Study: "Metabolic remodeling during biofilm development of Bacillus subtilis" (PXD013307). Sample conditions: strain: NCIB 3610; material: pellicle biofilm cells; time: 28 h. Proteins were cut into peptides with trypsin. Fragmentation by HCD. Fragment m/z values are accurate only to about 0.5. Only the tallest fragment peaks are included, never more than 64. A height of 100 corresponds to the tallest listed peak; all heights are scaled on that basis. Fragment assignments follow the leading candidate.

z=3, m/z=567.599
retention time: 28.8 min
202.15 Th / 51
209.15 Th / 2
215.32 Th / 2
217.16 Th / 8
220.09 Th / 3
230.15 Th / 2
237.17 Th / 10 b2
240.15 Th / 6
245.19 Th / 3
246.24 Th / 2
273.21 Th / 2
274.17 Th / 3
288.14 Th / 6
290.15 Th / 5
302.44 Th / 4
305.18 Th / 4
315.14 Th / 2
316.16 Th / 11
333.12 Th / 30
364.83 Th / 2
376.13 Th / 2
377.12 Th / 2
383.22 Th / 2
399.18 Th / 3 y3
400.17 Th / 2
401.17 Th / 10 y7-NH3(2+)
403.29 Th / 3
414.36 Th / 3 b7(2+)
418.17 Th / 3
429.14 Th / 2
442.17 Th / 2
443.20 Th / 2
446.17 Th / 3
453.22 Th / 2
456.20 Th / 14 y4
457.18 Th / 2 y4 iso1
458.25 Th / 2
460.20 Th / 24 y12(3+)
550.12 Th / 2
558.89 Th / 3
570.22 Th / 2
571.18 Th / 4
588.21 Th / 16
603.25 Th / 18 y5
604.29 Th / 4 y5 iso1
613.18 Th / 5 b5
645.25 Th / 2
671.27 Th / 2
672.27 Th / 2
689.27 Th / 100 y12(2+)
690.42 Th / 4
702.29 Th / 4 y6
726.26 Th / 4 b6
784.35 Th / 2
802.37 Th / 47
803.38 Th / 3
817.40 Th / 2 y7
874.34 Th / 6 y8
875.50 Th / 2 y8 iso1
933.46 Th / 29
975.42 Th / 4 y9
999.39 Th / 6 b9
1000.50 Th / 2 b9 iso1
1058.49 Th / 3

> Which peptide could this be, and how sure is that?
- VHSEC(cam)LTGDVFGSHR (99%)